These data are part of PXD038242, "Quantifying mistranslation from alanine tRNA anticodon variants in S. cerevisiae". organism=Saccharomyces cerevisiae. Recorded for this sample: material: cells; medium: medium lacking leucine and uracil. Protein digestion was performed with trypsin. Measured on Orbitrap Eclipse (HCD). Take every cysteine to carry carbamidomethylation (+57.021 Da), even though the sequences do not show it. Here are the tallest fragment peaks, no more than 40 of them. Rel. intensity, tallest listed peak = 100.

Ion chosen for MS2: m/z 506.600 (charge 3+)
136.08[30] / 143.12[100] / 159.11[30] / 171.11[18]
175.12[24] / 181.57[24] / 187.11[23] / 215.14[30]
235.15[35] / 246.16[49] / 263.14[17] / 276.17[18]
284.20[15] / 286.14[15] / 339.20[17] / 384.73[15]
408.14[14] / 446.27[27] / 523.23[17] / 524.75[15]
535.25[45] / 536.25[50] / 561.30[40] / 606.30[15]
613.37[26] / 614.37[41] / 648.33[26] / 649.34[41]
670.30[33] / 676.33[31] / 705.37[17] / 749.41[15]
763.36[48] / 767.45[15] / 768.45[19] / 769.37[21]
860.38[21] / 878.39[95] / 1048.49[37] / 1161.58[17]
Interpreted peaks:
143.12 → a2
878.39 → y7
763.36 → y6
561.30 → y4
1048.49 → y8
676.33 → y5
159.11 → internal SV-CO
446.27 → y3
175.12 → y1
187.11 → internal SV
860.38 → y7-H2O
276.17 → y2
171.11 → b2
339.20 → b4-H2O
1161.58 → y9
284.20 → internal LK[+42.0106]
286.14 → internal K[+42.0106]D
524.75 → y8^2
Candidate: GISVLK[+42.0106]DSDDK[+42.0106]TR
Estimated confidence: very likely, 90%
Mods: acetylation on K6 and acetylation on K11
Theoretical neutral mass: 1516.7733 Da
Share of listed intensity explained: 50%
Cleavages seen: 10 of 12
Taxon: Saccharomyces cerevisiae
Measured neutral mass: 1516.778 Da
Order taken from the database: G1-I2, S3-V4